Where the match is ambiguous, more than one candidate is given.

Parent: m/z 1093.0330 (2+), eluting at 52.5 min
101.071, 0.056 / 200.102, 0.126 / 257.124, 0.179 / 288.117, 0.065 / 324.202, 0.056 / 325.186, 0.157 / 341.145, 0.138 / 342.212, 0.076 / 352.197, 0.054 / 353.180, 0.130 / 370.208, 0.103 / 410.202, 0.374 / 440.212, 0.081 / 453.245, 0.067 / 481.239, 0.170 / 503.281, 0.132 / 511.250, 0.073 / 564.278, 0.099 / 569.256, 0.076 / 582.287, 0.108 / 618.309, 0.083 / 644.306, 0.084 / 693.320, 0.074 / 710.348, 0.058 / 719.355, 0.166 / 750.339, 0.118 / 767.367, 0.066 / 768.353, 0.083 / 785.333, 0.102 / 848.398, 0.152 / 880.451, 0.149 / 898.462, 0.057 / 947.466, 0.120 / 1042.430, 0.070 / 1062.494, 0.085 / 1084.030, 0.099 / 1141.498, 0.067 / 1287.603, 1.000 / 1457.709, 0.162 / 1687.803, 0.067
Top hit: QAGLGATEGLPQDVETDEQVK
Estimated probability: 0.99
Chemical formula: C91H149N25O37; Share of listed intensity explained: 83%; From protein: G patch domain-containing protein 4 (Dmel\CG15561, Q9V9Z8); Protein positions: 307-327; Neutral mass: 2184.051 Da
Assignments:
101.071, 0.056 [a1] / 200.102, 0.126 [b2] / 257.124, 0.179 [b3] / 288.117, 0.065 [TEG internal] / 324.202, 0.056 [unassigned] / 325.186, 0.157 [unassigned] / 341.145, 0.138 [PQD internal] / 342.212, 0.076 [a4] / 352.197, 0.054 [b4-18] / 353.180, 0.130 [b4-17] / 370.208, 0.103 [b4] / 410.202, 0.374 [b5-17] / 440.212, 0.081 [PQDV internal] / 453.245, 0.067 [unassigned] / 481.239, 0.170 [b6-17] / 503.281, 0.132 [y4] / 511.250, 0.073 [unassigned] / 564.278, 0.099 [unassigned] / 569.256, 0.076 [PQDVE internal] / 582.287, 0.108 [b7-17] / 618.309, 0.083 [y5] / 644.306, 0.084 [y11^2+] / 693.320, 0.074 [unassigned] / 710.348, 0.058 [b8-18] / 719.355, 0.166 [y6] / 750.339, 0.118 [unassigned] / 767.367, 0.066 [b9-18] / 768.353, 0.083 [b9-17] / 785.333, 0.102 [unassigned] / 848.398, 0.152 [y7] / 880.451, 0.149 [b10-18] / 898.462, 0.057 [b10] / 947.466, 0.120 [y8] / 1042.430, 0.070 [unassigned] / 1062.494, 0.085 [y9] / 1084.030, 0.099 [precursor-18^2+] / 1141.498, 0.067 [unassigned] / 1287.603, 1.000 [y11] / 1457.709, 0.162 [y13] / 1687.803, 0.067 [y15]

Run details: The sample was sourced from Drosophila melanogaster. Protein cleavage by trypsin. Acquisition details: instrument Q Exactive, fragmentation HCD.